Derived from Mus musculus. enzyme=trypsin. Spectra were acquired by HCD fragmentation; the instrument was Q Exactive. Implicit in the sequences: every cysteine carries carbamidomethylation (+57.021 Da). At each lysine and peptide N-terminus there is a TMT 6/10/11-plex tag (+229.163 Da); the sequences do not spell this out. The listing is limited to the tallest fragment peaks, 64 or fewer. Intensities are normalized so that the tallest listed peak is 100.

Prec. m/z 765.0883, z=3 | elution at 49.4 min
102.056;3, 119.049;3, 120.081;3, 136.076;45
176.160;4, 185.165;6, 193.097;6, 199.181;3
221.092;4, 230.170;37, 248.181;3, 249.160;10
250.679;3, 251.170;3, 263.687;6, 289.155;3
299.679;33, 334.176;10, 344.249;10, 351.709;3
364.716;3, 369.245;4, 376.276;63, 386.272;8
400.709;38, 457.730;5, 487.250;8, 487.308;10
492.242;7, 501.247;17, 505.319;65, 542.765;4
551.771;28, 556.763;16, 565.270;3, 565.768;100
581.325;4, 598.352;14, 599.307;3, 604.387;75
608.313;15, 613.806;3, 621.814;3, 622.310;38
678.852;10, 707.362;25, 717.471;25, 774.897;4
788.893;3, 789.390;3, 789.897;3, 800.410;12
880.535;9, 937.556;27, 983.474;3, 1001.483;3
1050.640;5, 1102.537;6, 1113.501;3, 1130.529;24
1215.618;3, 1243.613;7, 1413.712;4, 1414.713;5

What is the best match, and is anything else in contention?
RPDSDGGSEIIGYIVEK
Match probability: 0.99

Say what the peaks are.
376.276 y1
505.319 y2
604.387 y3
717.471 y4
880.535 y5
937.556 y6
1050.640 y7
386.272 b1
598.352 b3
299.679 b3(2+)
800.410 b5
400.709 b5(2+)
457.730 b7(2+)
1001.483 b8
501.247 b8(2+)
1130.529 b9
565.768 b9(2+)
1243.613 b10
622.310 b10(2+)
678.852 b11(2+)
1413.712 b12
707.362 b12(2+)
788.893 b13(2+)
487.308 y2-18
581.325 b3-17
983.474 b8-18
492.242 b8-18(2+)
1113.501 b9-17
556.763 b9-18(2+)
1102.537 a9
1215.618 a10
193.097 int GY-28
221.092 int GY
334.176 int IGY
102.056 immonium E
136.076 immonium Y
230.170 cleaved tag
789.390 b13(2+) M+1
789.897 b13(2+) M+2
1414.713 b12 M+1

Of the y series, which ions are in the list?
y1, y2, y3, y4, y5, y6 and y7.